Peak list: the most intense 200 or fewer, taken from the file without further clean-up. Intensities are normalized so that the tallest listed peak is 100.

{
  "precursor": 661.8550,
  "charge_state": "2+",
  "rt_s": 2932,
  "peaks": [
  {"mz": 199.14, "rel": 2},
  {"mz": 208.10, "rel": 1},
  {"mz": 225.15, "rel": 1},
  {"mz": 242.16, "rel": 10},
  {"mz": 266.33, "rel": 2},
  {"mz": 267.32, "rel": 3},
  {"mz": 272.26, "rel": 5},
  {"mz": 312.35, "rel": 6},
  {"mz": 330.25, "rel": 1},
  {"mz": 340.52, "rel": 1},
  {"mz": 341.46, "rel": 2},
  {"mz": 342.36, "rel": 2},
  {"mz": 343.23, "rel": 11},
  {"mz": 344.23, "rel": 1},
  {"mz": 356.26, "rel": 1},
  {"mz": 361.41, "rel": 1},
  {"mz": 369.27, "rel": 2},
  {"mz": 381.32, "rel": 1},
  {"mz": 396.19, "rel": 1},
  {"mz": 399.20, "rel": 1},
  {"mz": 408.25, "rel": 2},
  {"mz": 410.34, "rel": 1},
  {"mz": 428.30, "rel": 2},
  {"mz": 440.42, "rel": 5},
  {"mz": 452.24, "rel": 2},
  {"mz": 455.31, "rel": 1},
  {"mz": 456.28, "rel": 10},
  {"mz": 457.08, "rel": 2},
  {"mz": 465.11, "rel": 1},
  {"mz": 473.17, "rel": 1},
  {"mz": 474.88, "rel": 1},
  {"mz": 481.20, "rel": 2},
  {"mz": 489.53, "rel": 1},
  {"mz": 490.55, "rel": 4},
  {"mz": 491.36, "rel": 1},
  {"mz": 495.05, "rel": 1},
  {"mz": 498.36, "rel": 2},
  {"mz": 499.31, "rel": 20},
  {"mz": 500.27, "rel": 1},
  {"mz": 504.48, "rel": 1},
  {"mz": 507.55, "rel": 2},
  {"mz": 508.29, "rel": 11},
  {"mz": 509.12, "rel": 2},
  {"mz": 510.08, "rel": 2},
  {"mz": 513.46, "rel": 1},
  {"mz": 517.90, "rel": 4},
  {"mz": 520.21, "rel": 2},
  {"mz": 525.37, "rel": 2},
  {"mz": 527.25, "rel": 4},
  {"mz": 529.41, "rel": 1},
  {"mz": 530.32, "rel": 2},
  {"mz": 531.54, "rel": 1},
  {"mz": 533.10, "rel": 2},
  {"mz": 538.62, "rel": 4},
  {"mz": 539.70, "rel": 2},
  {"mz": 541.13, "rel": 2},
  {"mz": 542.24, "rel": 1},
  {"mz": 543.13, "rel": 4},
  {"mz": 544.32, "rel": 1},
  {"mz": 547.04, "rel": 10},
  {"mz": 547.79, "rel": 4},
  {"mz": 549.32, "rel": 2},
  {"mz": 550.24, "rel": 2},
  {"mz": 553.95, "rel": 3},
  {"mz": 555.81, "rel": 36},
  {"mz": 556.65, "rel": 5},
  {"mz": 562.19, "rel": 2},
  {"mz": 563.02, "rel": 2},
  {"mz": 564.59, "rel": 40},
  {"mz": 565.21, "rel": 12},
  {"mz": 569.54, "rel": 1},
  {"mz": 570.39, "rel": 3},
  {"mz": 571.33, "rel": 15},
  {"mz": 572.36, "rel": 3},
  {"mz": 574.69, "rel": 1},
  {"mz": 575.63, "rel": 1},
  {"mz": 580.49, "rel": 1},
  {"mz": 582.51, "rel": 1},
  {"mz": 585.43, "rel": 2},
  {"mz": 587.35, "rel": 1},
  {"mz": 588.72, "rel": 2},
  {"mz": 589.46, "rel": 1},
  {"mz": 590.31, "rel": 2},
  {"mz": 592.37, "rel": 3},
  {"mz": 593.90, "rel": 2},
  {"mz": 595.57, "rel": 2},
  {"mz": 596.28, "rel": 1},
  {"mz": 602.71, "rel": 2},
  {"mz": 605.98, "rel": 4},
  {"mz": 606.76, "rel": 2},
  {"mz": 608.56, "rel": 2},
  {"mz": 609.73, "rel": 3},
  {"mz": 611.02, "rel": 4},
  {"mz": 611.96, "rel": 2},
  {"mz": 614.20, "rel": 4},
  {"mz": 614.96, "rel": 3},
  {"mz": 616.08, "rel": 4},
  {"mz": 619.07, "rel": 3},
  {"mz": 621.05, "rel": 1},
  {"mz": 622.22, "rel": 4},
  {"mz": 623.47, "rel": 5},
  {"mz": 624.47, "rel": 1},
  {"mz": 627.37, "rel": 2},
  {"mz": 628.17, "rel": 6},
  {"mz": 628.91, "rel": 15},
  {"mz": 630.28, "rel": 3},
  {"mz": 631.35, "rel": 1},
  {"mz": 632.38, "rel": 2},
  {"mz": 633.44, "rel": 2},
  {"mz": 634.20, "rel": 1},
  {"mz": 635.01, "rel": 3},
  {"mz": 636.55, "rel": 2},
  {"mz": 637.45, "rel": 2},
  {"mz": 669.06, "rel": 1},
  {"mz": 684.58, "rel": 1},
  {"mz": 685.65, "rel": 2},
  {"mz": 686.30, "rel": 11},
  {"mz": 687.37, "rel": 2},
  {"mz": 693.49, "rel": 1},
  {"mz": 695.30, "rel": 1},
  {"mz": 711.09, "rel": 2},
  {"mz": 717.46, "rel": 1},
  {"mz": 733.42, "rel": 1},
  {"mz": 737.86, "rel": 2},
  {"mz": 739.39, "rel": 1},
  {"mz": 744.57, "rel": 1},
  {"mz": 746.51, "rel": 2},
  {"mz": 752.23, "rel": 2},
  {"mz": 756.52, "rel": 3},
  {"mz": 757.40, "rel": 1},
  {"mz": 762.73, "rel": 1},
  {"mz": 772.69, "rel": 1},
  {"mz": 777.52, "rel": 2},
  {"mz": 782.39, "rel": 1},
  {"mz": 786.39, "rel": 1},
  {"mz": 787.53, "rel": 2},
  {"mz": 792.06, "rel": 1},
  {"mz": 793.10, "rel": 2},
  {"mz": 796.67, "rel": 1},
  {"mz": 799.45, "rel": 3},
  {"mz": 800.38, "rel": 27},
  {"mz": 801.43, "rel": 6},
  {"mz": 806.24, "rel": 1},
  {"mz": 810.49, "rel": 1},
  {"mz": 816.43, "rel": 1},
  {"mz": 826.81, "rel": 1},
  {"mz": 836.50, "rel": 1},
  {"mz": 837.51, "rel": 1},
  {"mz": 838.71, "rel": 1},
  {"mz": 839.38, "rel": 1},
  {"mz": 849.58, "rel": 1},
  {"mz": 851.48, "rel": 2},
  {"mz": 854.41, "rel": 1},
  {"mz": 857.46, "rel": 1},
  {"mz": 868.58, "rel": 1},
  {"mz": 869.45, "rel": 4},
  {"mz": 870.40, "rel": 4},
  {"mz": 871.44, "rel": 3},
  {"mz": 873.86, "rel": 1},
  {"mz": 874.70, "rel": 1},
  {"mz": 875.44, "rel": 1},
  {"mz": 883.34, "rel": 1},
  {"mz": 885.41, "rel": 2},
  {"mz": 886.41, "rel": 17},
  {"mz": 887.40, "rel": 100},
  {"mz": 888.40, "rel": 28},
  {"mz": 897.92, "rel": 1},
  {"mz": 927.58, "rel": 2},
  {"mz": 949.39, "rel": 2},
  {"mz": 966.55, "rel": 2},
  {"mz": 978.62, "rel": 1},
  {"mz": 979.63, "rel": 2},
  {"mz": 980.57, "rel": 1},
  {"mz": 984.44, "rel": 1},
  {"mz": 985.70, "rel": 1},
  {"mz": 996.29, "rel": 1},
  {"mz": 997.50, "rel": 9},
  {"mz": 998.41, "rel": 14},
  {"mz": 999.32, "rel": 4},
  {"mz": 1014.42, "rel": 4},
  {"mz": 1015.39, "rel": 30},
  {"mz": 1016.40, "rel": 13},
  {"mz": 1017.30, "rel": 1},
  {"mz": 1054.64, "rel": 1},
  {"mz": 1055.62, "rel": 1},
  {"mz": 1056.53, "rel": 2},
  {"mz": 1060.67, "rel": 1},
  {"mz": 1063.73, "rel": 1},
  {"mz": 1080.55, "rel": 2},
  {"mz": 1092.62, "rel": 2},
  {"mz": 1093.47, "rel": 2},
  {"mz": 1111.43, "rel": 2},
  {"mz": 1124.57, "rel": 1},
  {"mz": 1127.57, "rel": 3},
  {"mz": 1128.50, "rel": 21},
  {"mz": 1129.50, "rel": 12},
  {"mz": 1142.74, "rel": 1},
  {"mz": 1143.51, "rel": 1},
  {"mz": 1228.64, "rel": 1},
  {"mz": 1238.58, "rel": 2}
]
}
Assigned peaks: b2 +VV at 199.14 | b3 +I at 312.35 | b4 +Q at 440.42 | b5 +S at 527.25 | b7 +ND at 756.52 | y5-H2O at 549.32 | b6-H2O at 623.47 | a5 at 499.31 | b6-H2O isotope at 624.47 | b7 isotope at 757.40
ID: VVIQSNDDIASR[Label:13C(6)]
Probability: 0.45
Lower-ranked matches: something else (0.55)

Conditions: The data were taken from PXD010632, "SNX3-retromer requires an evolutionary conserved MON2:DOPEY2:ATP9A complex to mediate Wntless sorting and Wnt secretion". The sample was obtained from Homo sapiens. Recorded for this sample: strain: RPE-1; material: cell lysate; extract: GFP nanotrap immunoprecipitation; silac channels: GFP (light), GFP-SNX3 (medium), GFP-SNX12 (heavy). Protease used: trypsin. Measured on LTQ Orbitrap Velos (CID). Expect fragment mass errors of up to 0.5 m/z.